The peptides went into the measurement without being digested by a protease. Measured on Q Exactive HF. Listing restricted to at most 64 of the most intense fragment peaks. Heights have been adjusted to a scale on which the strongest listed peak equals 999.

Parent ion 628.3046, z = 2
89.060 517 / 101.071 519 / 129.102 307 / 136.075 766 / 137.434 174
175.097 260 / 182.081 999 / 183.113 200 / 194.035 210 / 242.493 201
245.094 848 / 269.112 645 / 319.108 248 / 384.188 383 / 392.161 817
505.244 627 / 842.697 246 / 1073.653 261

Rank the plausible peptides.
1) PM(+15.99)FLPSAQVSY	98%

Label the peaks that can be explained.
101.071 (Imm-Q); 136.075 (Imm-Y); 182.081 (y1); 245.094 (b2); 269.112 (y2); 384.188 (int PSAQ); 392.161 (b3); 505.244 (b4)

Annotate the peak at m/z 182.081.
m/z 182.081 = y1; the last residue (Y), charge 1+.

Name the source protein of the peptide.
RING finger protein 214 (RNF214, Q8ND24), residues 634 to 644.

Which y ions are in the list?
y1 and y2.